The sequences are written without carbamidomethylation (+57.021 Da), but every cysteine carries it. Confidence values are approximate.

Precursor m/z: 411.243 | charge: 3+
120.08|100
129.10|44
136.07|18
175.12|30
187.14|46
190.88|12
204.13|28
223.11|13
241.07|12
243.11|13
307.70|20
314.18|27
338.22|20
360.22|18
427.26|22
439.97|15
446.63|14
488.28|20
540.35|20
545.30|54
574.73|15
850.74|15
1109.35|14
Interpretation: GGKIALFGGAGVGK
Chance of being right: 90%
Modified residues: none
Chemical formula: C56H94N16O15
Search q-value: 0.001
Organism: Mycolicibacterium smegmatis
Annotation: 204.13 y2 +GK; 360.22 y4 +GV; 488.28 y6 +GA; 545.30 y7 +G; 427.26 b5; 540.35 b6 +L; 129.10 y1-H2O; 338.22 b4-H2O; 243.11 int GGAG; 120.08 imm(F)

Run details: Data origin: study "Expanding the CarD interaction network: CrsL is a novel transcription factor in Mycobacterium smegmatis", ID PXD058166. The sample is from Mycolicibacterium smegmatis. Sample conditions: material: cells; genotype: wild type (untagged); time: stationary phase (24 h); medium: Middlebrook 7H9 with 0.2% glycerol and 0.05% Tween 80; extract: anti-FLAG immunoprecipitation eluate. Digest: trypsin. Note that the data were acquired on Orbitrap Fusion Lumos with HCD fragmentation.